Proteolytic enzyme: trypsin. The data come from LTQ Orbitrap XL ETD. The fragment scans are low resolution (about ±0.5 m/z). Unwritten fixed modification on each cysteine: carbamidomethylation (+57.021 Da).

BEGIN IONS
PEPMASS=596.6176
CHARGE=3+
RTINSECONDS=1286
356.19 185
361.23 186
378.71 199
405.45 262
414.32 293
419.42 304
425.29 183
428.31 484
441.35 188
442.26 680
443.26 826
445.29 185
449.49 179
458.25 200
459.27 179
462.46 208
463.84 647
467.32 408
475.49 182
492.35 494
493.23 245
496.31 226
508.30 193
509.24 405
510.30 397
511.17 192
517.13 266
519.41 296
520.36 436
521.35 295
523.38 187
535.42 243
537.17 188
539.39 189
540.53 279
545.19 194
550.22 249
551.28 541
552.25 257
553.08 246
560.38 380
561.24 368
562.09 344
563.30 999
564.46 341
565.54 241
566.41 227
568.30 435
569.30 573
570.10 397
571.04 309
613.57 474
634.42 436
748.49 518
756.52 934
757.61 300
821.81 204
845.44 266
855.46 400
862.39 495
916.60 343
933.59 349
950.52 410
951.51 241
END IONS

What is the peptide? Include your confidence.
NDKPETAVANNAASEEK, 99%

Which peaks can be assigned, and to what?
405.45 = y3, 428.31 = b8(2+), 463.84 = b9(2+), 467.32 = y9(2+), 492.35 = y4, 517.13 = y10(2+), 563.30 = y5, 564.46 = y5 M+1, 613.57 = b12(2+), 634.42 = y6, 748.49 = y7, 756.52 = b7, 757.61 = b7 M+1, 821.81 = b16(2+), 855.46 = b8, 862.39 = y8, 933.59 = y9

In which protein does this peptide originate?
Present in the outer mitochondrial membrane proteome 22 (C3747_223g24, A0A2V2VSX7), residues 418 to 434 (not unique: other genes encoding it, 1).

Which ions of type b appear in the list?
b7, b8, b9, b12 and b16.